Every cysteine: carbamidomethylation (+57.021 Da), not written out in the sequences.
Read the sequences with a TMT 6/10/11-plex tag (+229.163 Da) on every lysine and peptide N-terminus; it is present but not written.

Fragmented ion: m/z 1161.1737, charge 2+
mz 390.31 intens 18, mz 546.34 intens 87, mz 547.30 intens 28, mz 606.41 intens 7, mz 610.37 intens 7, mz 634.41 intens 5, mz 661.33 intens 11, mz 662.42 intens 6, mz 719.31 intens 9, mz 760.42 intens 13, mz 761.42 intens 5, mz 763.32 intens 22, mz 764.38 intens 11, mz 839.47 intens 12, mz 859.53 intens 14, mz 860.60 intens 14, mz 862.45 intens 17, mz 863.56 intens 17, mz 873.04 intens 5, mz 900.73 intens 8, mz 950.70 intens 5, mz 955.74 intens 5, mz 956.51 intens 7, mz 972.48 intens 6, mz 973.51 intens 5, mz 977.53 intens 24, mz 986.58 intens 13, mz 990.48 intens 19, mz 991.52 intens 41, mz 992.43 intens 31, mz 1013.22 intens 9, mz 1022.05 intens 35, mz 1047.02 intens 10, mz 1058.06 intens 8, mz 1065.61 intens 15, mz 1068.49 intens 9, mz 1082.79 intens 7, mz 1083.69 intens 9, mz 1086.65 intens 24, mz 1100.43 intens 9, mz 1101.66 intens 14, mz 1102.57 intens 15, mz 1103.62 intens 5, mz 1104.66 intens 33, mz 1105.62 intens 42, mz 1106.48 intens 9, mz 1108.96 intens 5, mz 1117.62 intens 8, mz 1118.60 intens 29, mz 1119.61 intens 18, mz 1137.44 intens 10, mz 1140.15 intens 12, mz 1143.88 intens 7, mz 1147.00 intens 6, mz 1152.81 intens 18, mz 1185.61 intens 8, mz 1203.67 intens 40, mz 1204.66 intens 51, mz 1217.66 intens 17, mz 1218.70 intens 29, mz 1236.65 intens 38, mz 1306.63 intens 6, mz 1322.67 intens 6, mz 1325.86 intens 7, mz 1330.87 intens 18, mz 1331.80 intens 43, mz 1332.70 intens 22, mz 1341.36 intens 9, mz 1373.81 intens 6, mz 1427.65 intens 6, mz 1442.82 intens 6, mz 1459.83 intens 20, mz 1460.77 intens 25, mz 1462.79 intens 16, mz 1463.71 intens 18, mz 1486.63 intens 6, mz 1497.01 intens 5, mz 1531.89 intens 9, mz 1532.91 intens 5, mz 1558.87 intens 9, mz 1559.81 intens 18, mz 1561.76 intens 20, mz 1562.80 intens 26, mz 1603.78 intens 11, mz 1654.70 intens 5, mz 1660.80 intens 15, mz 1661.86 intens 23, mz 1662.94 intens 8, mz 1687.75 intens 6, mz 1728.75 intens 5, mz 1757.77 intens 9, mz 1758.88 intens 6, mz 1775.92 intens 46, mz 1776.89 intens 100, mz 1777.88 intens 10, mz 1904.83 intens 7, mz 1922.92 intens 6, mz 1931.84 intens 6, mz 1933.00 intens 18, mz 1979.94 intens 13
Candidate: unassigned

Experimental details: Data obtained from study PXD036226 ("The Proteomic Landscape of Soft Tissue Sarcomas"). The sample was obtained from Homo sapiens. The sample: material: formalin-fixed paraffin-embedded tumour tissue; clinical group: soft tissue sarcoma; mixed: 10 sarcoma patient samples plus pooled reference; fraction: high-pH fraction 05. Proteins were proteolysed with trypsin. The instrument was Orbitrap Fusion Lumos, and the fragmentation method was CID. Low-resolution MS/MS; allow 0.5 m/z on fragment masses.